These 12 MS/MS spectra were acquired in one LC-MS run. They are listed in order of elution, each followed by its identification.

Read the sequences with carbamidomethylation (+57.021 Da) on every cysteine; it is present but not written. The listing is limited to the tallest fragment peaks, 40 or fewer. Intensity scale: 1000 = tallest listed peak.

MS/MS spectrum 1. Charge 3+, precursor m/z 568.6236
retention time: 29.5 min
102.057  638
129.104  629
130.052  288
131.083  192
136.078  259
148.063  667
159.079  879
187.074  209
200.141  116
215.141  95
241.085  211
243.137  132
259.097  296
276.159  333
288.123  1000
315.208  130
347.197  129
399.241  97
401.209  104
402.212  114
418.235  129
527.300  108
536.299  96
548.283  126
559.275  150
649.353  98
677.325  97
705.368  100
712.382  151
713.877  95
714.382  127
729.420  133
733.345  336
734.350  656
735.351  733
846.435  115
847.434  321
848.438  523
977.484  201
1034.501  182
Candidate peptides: {"RIEQANKLTENEEE as its M+1 isotope": "90%"}
Modifications: none
From protein: YerC/YecD family TrpR-related protein (RAK27_09615, A0AAW9K2F3)
Residues: 93-106
Residues whose order the peaks leave open: R1-E3, A5-N6, K7-N11
Ions assigned: 102.057 -> immonium E, 130.052 -> y1-H2O, 148.063 -> y1, 259.097 -> y2-H2O, 399.241 -> b3, 527.300 -> b4, 649.353 -> b11^2+, 705.368 -> b12-NH3^2+, 712.382 -> b6, 713.877 -> b12^2+, 714.382 -> b12^2+ 13C

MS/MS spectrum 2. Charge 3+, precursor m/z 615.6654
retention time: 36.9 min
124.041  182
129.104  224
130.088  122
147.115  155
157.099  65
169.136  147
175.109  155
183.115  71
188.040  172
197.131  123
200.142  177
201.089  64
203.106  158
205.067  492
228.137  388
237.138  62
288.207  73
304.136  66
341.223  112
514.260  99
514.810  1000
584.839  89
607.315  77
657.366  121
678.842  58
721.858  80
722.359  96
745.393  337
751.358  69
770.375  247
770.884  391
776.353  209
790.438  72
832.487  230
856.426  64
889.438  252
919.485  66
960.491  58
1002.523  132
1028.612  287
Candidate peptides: {"NLKVDSLNSQGDQANLK as its M+1 isotope": "90%"}
Modifications: none
From protein: ABC transporter substrate-binding protein (RAK27_06780, A0AAW9JSW3)
Residues: 76-92
Residues whose order the peaks leave open: N1-L2, K3-S6, L7-N8, S9-Q10, G11-L16
Ions assigned: 129.104 -> y1-H2O, 130.088 -> y1-NH3, 147.115 -> y1, 200.142 -> a2, 228.137 -> b2, 657.366 -> b6, 745.393 -> y7, 856.426 -> y8-NH3, 960.491 -> y9

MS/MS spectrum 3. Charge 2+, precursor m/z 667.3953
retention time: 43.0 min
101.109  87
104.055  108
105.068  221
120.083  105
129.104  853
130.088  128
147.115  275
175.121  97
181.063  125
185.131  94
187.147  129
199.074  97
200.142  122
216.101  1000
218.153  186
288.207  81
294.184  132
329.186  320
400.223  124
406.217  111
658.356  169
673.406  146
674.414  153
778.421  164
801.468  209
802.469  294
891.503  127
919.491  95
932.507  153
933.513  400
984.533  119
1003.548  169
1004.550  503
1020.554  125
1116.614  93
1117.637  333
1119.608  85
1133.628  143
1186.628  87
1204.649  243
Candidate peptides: {"KALEIVQQEFK as its M+1 isotope": "99%"}
Modifications: none
From protein: Osmoprotectant ABC transporter substrate-binding protein (RAK27_17100, A0AAW9JYI0)
Residues: 110-120
Residues whose order the peaks leave open: V6-E9
Ions assigned: 101.109 -> a1, 120.083 -> immonium F, 129.104 -> y1-H2O, 130.088 -> y1-NH3, 147.115 -> y1, 200.142 -> b2, 294.184 -> y2, 778.421 -> y6, 891.503 -> y7, 1020.554 -> y8, 1116.614 -> y9-NH3, 1133.628 -> y9, 1204.649 -> y10

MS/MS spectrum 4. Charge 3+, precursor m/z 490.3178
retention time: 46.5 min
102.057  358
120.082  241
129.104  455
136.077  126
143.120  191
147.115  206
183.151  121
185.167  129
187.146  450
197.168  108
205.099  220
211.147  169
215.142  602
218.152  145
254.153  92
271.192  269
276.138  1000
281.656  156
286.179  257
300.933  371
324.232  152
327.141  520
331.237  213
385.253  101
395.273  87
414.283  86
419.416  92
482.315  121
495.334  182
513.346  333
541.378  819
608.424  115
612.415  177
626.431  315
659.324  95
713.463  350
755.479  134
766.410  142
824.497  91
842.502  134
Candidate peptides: {"KIIGTLETAPIIAK as its M+1 isotope": "99%"}
Modifications: none
Residues whose order the peaks leave open: K1-T5, P10-I11
Ions assigned: 102.057 -> immonium E, 129.104 -> y1-H2O, 147.115 -> y1, 218.152 -> y2, 271.192 -> y5^2+, 324.232 -> int(PII), 331.237 -> y3, 395.273 -> b4-NH3, 495.334 -> b5-H2O, 513.346 -> b5, 541.378 -> y5, 608.424 -> b6-H2O, 612.415 -> y6, 626.431 -> b6, 713.463 -> y7, 755.479 -> b7, 824.497 -> y8-H2O, 842.502 -> y8

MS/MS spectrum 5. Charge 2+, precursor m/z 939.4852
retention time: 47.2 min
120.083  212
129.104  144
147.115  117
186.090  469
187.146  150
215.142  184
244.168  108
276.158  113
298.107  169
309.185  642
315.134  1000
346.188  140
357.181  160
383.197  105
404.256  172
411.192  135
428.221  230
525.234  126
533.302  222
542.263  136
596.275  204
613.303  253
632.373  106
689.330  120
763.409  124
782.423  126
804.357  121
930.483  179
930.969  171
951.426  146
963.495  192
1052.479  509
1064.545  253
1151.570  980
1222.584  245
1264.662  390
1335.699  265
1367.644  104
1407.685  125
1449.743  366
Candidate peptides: {"ANELNALSTAEMVEKEK as its M+1 isotope": "99%"}
Modifications: none
From protein: Large ribosomal subunit protein uL29 (rpmC, A0AAW9K7R5)
Residues: 3-19
Residues whose order the peaks leave open: A1-N2, A10-E11
Ions assigned: 129.104 -> y1-H2O, 147.115 -> y1, 186.090 -> b2, 276.158 -> y2, 298.107 -> b3-NH3, 315.134 -> b3, 357.181 -> int(NEL), 404.256 -> y3, 411.192 -> b4-NH3, 428.221 -> b4, 525.234 -> b5-NH3, 533.302 -> y4, 542.263 -> b5, 596.275 -> b6-NH3, 613.303 -> b6, 632.373 -> y5, 763.409 -> y6, 963.495 -> y8, 1064.545 -> y9, 1151.570 -> y10, 1264.662 -> y11, 1335.699 -> y12, 1449.743 -> y13

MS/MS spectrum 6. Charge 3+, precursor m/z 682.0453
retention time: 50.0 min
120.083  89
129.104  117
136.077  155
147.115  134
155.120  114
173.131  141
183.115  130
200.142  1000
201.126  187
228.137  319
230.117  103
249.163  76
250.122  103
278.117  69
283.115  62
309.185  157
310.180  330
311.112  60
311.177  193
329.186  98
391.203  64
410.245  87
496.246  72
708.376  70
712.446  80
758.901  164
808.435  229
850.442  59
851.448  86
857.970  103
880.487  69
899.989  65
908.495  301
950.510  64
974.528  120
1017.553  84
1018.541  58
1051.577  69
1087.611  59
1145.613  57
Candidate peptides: {"NITVVTNGVQHASLLADYK as its M+1 isotope": "99%"}
Modifications: none
From protein: DeoR/GlpR family DNA-binding transcription regulator (RAK27_05925, A0AAW9JUA1)
Residues: 115-133
Residues whose order the peaks leave open: N1-I2, N7-V9, A12-L15, A16-D17
Ions assigned: 129.104 -> y1-H2O, 136.077 -> immonium Y, 147.115 -> y1, 173.131 -> int(TV-CO), 183.115 -> int(TV-H2O), 200.142 -> a2, 201.126 -> int(TV), 228.137 -> b2, 310.180 -> y2, 311.177 -> b3-H2O, 329.186 -> b3, 410.245 -> b4-H2O, 496.246 -> y4, 708.376 -> y13^2+, 758.901 -> y14^2+, 808.435 -> y15^2+, 857.970 -> y16^2+, 880.487 -> y8, 899.989 -> y17-NH3^2+, 908.495 -> y17^2+, 1017.553 -> y9, 1145.613 -> y10

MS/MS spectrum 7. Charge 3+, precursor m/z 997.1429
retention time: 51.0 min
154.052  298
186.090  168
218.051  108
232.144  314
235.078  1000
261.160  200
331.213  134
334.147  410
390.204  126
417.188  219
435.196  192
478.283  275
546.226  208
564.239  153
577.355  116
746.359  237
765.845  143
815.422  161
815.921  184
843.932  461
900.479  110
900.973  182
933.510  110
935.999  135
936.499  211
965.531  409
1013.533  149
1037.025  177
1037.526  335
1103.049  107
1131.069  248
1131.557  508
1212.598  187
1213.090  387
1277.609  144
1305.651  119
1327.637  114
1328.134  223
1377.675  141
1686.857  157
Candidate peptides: {"SM(+15.99)VTEYGMSDALGPVQYEGNHQVFVGR as its M+2 isotope": "99%"}
Modifications: oxidation on M2
From protein: ATP-dependent zinc metalloprotease FtsH (ftsH, A0AAW9K6C1)
Residues: 540-566
Residues whose order the peaks leave open: S1-M2, Y6-M8, S9-D10, P14-Q16, Y17-E18, G19-Q22, G26-R27
Ions assigned: 232.144 -> y2, 235.078 -> b2, 331.213 -> y3, 334.147 -> b3, 417.188 -> b4-H2O, 435.196 -> b4, 478.283 -> y4, 546.226 -> b5-H2O, 564.239 -> b5, 577.355 -> y5, 815.422 -> y14^2+, 815.921 -> y14^2+ 13C, 843.932 -> y15^2+, 900.479 -> y16^2+, 900.973 -> y16^2+ 13C, 935.999 -> y17^2+, 936.499 -> y17^2+ 13C, 1013.533 -> y9, 1037.025 -> y19^2+, 1037.526 -> y19^2+ 13C, 1212.598 -> y22^2+, 1213.090 -> y22^2+ 13C, 1305.651 -> y11, 1327.637 -> y24^2+, 1328.134 -> y24^2+ 13C, 1686.857 -> y15

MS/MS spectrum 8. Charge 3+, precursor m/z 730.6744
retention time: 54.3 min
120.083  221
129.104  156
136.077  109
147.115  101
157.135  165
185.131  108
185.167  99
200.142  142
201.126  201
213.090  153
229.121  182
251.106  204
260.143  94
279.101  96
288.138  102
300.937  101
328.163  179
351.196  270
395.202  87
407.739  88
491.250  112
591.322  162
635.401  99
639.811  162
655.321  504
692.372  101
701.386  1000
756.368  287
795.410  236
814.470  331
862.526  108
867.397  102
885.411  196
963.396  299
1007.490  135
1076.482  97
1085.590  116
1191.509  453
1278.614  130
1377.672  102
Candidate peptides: {"DYLDHDGFIDIETPYM(+15.99)TK as its M+1 isotope": "99%"}
Modifications: oxidation on M16
From protein: Aspartate--tRNA(Asp/Asn) ligase (aspS, A0AAW9K0X2)
Residues: 155-172
Residues whose order the peaks leave open: D1-Y2, L3-F8, P14-Y15, M16-T17
Ions assigned: 120.083 -> immonium F, 129.104 -> y1-H2O, 136.077 -> immonium Y, 147.115 -> y1, 251.106 -> a2, 279.101 -> b2, 328.163 -> y5^2+, 395.202 -> y3, 591.322 -> y5-CH4SO, 655.321 -> y5, 692.372 -> y6-CH4SO, 756.368 -> y6, 867.397 -> y7-H2O, 885.411 -> y7, 963.396 -> b8, 1076.482 -> b9, 1191.509 -> b10

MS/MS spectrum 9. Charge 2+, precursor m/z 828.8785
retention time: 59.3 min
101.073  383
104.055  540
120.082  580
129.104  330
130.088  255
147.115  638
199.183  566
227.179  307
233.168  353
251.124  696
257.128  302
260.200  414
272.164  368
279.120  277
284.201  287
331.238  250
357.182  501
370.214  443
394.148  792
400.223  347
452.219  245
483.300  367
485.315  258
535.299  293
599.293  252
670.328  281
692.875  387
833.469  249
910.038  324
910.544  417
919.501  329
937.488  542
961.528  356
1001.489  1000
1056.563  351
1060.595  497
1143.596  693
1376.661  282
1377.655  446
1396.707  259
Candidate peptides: {"MFDFNPYAAFGM(+15.99)TK as its M+1 isotope": "98%"}
Modifications: oxidation on M12
From protein: Glutathione biosynthesis bifunctional protein GshAB (gshAB, A0AAW9KDN7)
Residues: 288-301
Residues whose order the peaks leave open: M1-F2, F4-N5, P6-A8, G11-T13
Ions assigned: 104.055 -> immonium M, 120.082 -> immonium F, 129.104 -> y1-H2O, 130.088 -> y1-NH3, 147.115 -> y1, 251.124 -> a2, 279.120 -> b2, 394.148 -> b3, 452.219 -> y4, 599.293 -> y5, 670.328 -> y6, 937.488 -> y9-CH4SO, 1001.489 -> y9

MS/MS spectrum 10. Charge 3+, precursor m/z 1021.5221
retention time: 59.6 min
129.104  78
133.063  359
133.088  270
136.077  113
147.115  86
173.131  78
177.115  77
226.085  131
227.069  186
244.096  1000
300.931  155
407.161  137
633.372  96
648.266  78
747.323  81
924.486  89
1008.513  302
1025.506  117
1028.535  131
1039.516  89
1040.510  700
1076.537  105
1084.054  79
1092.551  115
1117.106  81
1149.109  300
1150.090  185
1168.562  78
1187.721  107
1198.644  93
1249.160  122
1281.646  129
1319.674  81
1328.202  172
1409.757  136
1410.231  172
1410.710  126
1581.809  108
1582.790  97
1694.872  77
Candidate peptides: {"DQYGTTVLQTM(+15.99)LLSNVLEDQYGSKVDK as its M+1 isotope": "99%"}
Modifications: oxidation on M11
From protein: Foldase protein PrsA (prsA, A0AAW9K2S6)
Residues: 46-72
Residues whose order the peaks leave open: D1-Q2, G4-T5, T10-L12, S14-V16, Q20-Y21, G22-D26
Ions assigned: 129.104 -> y1-H2O, 136.077 -> immonium Y, 147.115 -> y1, 226.085 -> b2-H2O, 227.069 -> b2-NH3, 244.096 -> b2, 407.161 -> b3, 633.372 -> y6, 648.266 -> b6-H2O, 924.486 -> y8, 1028.535 -> y18^2+, 1039.516 -> y9, 1084.054 -> y19-NH3^2+, 1092.551 -> y19^2+, 1117.106 -> y20-CH4SO^2+, 1149.109 -> y20^2+, 1168.562 -> y10, 1198.644 -> y21^2+, 1249.160 -> y22^2+, 1281.646 -> y11, 1319.674 -> y24-NH3^2+, 1328.202 -> y24^2+, 1581.809 -> y14, 1694.872 -> y15

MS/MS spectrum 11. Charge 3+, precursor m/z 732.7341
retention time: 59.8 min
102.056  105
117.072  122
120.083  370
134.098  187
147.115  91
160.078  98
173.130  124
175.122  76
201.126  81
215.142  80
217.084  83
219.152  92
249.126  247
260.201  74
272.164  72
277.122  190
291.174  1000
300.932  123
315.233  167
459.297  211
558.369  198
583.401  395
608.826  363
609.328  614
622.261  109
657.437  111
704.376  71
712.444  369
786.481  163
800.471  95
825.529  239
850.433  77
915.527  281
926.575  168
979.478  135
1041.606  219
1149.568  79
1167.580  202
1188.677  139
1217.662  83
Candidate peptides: {"SLAIHAGATESEIEEVVAQLK as its M+1 isotope": "99%"}
Modifications: none
From protein: 3-hydroxy-3-methylglutaryl coenzyme A reductase (RAK27_11090, A0AAW9K3U0)
Residues: 387-407
Residues whose order the peaks leave open: S1-L2, I4-E12, A18-Q19
Ions assigned: 102.056 -> immonium E, 147.115 -> y1, 173.130 -> a2, 201.126 -> b2, 260.201 -> y2, 272.164 -> b3, 459.297 -> y4, 558.369 -> y5, 657.437 -> y6, 786.481 -> y7, 915.527 -> y8, 1149.568 -> b12-H2O, 1167.580 -> b12

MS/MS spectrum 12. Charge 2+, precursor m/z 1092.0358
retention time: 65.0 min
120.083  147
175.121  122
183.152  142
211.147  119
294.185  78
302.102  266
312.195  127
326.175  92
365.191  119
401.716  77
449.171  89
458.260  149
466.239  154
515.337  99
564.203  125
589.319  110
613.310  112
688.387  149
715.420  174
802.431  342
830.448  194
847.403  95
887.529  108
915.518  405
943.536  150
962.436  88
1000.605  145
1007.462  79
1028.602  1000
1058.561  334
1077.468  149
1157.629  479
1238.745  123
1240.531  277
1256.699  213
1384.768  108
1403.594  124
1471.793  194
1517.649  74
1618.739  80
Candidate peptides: {"DGEFDFSQVVDLDAENIIR as its M+1 isotope": "99%"}
Modifications: none
From protein: Class A sortase (RAK27_02990, A0AAW9JVV5)
Residues: 69-87
Residues whose order the peaks leave open: D1-E3, A14-E15, N16-I18
Ions assigned: 120.083 -> immonium F, 175.121 -> y1, 302.102 -> b3, 449.171 -> b4, 515.337 -> y4, 564.203 -> b5, 715.420 -> y6, 830.448 -> y7, 943.536 -> y8, 1058.561 -> y9, 1157.629 -> y10, 1256.699 -> y11, 1384.768 -> y12, 1471.793 -> y13

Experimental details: Sample details: material: bacterial cells; medium: meat simulation medium; time: exponential growth phase. Digestion enzyme: trypsin. Mass spectrometer Q Exactive HF-X, fragmentation HCD.